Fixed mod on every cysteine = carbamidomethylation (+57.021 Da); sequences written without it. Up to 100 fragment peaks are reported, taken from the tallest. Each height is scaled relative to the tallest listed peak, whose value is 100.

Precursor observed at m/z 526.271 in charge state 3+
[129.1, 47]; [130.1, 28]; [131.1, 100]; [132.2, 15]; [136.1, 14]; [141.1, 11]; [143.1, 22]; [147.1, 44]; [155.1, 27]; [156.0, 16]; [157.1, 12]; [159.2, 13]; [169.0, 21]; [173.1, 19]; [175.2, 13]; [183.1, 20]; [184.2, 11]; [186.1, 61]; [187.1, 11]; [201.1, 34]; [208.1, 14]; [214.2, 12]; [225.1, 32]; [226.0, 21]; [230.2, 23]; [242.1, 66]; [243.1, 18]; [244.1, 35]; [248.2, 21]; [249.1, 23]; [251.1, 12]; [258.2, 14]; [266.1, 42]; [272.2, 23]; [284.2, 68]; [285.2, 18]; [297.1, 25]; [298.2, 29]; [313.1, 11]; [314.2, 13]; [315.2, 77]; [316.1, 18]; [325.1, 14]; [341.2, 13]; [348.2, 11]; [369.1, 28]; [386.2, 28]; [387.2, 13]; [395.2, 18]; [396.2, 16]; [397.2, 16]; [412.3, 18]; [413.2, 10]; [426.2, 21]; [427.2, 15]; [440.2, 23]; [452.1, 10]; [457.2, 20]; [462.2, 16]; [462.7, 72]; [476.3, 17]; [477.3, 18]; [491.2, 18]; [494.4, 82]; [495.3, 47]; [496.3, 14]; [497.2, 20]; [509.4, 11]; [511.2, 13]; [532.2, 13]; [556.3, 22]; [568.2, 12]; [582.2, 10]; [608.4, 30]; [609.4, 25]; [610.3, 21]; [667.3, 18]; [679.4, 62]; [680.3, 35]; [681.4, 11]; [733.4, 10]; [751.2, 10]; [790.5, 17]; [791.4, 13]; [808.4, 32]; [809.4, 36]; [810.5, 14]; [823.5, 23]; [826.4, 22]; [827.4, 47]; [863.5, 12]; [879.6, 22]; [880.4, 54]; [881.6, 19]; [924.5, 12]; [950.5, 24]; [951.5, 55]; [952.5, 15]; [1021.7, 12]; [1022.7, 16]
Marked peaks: 147.1 -> y1+ +K, 284.2 -> y2+ +H, 494.4 -> y4+ +PI, 608.4 -> y5+ +N, 679.4 -> y6+ +A, 808.4 -> y7+ +E, 950.5 -> y9+ +AA, 511.2 -> y10++ +A, 242.1 -> b2+ +LQ, 313.1 -> b3+ +A, 556.3 -> b5+ +NE, 129.1 -> y1-H2O+, 266.1 -> y2-H2O+, 477.3 -> y4-NH3+, 680.3 -> y6+ M+1
Plausible peptides:
* LQANEAAAEANPIHK: 99%
Mods: none | Molecular formula: C67H109N21O23 | Cleavages seen: 10 of 14 | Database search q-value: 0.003 | Observed mass: 1575.791 Da

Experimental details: The sample under study is from Prymnesium parvum. Proteins were subjected to digestion with trypsin. The measurements used Orbitrap Fusion as the mass spectrometer and HCD for fragmentation. Fragment tolerance: 0.5 m/z.